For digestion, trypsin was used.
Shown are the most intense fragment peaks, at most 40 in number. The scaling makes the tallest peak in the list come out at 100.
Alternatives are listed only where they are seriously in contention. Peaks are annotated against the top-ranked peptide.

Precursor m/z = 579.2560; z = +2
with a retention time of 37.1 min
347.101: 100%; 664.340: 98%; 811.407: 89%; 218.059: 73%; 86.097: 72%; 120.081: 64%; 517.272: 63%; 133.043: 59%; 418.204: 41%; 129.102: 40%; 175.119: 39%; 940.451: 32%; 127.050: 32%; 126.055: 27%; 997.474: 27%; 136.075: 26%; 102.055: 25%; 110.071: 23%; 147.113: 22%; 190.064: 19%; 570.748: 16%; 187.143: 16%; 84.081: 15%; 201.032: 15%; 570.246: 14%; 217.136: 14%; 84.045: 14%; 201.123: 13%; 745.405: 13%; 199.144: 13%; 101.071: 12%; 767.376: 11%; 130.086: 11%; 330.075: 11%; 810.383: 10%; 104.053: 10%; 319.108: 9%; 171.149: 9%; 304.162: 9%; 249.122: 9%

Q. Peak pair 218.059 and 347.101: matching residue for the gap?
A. They sit 129.042 apart, and that matches glutamate (E) (residue mass 129.043).

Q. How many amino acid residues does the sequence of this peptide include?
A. 9 residues.

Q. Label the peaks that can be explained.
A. 175.119 [y1+], 304.162 [y2+], 418.204 [y3+], 517.272 [y4+], 664.340 [y5+], 811.407 [y6+], 940.451 [y7+], 997.474 [y8+], 218.059 [b2+], 347.101 [b3+], 133.043 [a1+], 190.064 [a2+], 319.108 [a3+], 570.246 [precursor-H2O++], 84.045 [imm E-H2O], 102.055 [imm E], 120.081 [imm F], 570.748 [precursor-H2O++ iso1]

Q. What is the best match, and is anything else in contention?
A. C[Carbamidomethyl]GEFFVNER
Certainty: confident

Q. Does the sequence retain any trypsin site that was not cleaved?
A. None.

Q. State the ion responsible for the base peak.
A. The ion observed at m/z 347.101 is b3+. It represents the first 3 residues (CGE), charge 1+.

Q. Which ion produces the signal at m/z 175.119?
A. The peak at m/z 175.119 is the ion y1+, which here means the last residue (R), charge 1+.

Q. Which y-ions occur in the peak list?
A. y1, y2, y3, y4, y5, y6, y7 and y8.